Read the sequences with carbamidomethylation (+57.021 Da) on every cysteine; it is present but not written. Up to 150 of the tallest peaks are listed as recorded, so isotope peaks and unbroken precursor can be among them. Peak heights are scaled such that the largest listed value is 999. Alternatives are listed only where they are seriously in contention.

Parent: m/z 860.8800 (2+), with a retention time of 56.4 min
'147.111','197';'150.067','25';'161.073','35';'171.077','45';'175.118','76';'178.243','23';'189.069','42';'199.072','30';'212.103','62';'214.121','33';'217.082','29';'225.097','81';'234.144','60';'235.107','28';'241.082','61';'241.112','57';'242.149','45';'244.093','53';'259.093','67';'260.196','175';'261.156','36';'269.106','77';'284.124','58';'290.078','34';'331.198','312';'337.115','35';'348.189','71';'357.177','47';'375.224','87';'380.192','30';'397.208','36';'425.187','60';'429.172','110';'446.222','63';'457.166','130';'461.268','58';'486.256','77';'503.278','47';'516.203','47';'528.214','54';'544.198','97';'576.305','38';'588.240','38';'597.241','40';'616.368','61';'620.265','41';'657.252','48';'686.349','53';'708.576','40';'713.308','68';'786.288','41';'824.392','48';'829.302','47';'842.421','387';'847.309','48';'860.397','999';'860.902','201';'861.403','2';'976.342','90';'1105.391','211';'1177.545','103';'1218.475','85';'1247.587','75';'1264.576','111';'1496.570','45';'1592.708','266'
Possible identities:
1. GMMHSSSEEELQDLK (99%)
Modifications: none; Formula: C69H113N19O28S2; Share of listed intensity explained: 32%; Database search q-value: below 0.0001; Measured neutral mass: 1719.745 Da
Annotation:
m/z 147.11: y1
m/z 260.20: y2
m/z 375.22: y3
m/z 503.28: y4
m/z 616.37: y5
m/z 1177.55: y10
m/z 1264.58: y11
m/z 189.07: b2
m/z 457.17: b4
m/z 544.20: b5
m/z 847.31: b8
m/z 976.34: b9
m/z 1105.39: b10
m/z 1218.48: b11
m/z 486.26: y4-NH3
m/z 1247.59: y11-NH3
m/z 829.30: b8-H2O
m/z 161.07: a2
m/z 429.17: a4
m/z 516.20: a5
m/z 357.18: int(LQD)

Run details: Conditions of this sample: organism: Cuerna striata; material: spermatostyles (pooled from several males); extract: SDS-PAGE gel slice, in-gel tryptic digest; fraction: gel slice 4. Digestion: trypsin. The peptides were measured on Orbitrap Fusion Lumos.